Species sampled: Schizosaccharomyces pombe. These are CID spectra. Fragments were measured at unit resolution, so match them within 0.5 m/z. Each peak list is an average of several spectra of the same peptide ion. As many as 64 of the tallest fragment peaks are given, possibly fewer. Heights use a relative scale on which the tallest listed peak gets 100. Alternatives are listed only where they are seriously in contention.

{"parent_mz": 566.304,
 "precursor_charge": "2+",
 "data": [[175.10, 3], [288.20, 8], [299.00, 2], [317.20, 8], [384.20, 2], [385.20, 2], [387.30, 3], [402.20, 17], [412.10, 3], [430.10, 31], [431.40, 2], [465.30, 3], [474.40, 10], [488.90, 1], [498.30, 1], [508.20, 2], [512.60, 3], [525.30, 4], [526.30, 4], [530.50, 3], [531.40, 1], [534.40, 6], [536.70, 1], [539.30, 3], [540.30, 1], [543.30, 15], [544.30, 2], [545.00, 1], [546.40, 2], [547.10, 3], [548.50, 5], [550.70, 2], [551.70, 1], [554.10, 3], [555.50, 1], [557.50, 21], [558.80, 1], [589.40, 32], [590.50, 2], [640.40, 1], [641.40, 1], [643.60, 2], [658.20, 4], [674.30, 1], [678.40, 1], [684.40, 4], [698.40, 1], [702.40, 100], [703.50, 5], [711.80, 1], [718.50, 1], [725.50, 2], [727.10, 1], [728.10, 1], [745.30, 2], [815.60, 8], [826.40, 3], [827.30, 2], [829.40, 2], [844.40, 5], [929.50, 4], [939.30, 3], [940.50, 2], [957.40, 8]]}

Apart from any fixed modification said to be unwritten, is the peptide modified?
The answer is no.

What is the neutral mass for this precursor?
The neutral mass is 1130.593 Da, from (m/z − 1.00728) × 2.

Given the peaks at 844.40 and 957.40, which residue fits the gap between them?
The gap comes to 113.00. The residue that fits is leucine or isoleucine (L/I), residue mass 113.08.

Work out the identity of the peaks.
288.20 is y2+; 387.30 is y3+; 474.40 is y4+; 589.40 is y5+; 702.40 is y6+; 815.60 is y7+; 465.30 is y8++; 317.20 is b3+; 430.10 is b4+; 543.30 is b5+; 658.20 is b6+; 844.40 is b8+; 957.40 is b9+; 684.40 is y6-H2O+; 299.00 is b3-H2O+; 412.10 is b4-H2O+; 525.30 is b5-H2O+; 526.30 is b5-NH3+; 826.40 is b8-H2O+; 402.20 is a4+; 557.50 is prec-H2O++; 544.30 is b5+ iso1; 590.50 is y5+ iso1; 703.50 is y6+ iso1

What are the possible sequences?
DSNILDSVIR, probability 99%

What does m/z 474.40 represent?
m/z 474.40 is due to y4+, that is, the last 4 residues (SVIR), charge 1+.

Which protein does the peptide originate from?
5-demethoxyubiquinone hydroxylase, mitochondrial (coq7, O74826), residues 39 to 48.